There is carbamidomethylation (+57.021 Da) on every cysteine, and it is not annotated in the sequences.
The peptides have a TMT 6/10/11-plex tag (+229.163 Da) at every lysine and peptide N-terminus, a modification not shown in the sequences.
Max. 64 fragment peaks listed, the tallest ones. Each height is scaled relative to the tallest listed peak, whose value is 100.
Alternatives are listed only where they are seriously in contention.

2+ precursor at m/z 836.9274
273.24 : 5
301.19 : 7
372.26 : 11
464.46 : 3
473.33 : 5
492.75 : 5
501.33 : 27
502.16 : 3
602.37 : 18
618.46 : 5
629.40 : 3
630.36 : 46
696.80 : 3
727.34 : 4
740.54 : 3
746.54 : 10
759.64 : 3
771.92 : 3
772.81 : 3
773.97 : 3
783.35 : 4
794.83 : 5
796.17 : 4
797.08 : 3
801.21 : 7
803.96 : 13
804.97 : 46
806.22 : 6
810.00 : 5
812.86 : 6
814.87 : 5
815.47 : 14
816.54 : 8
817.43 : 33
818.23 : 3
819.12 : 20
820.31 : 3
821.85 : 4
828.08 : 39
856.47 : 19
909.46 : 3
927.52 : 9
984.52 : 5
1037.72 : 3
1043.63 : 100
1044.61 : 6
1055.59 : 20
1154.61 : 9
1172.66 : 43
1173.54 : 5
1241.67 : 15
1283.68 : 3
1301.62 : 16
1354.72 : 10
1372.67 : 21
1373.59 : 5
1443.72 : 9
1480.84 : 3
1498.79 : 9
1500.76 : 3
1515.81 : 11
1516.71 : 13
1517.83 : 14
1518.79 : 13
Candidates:
1. AAEEPEAGAWLGSR, probability 99%
Modified residues: only the fixed ones
Mass error: -1.0 ppm
Bond coverage: 12 of 13
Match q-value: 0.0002
Source protein: Vesicle transport protein SFT2C (Sft2d3, Q9CSV6)
Neutral mass: 1671.840 Da
Order not shown by the fragments: G12-S13
Fragment matches: 1043.63 [y10], 630.36 [b4], 1172.66 [y11], 828.08 [precursor-H2O²⁺], 817.43 [y8], 501.33 [b3], 1372.67 [y13], 1055.59 [b9], 856.47 [b6], 602.37 [a4], 1301.62 [y12], 1241.67 [b10], 372.26 [b2], 746.54 [y7], 1354.72 [b11], 1498.79 [b13], 927.52 [b7], 1154.61 [y11-H2O], 1044.61 [y10+i], 1373.59 [y13+i], 1173.54 [y11+i], 473.33 [a3], 618.46 [y5], 273.24 [a1], 984.52 [b8], 727.34 [b5], 1283.68 [y12-H2O], 909.46 [b7-H2O], 502.16 [b3+i], 1480.84 [b13-H2O]

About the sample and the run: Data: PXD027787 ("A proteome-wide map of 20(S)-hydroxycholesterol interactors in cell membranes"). The sample is from Mus musculus. Sample details: strain: NIH3T3; material: cell lysate; extract: biotinylated 20(S)-hydroxycholesterol probe pulldown; method: TMT6plex labelling, real-time search. The digesting enzyme was trypsin. Fragmentation mode: CID. Fragment tolerance: 0.5 m/z.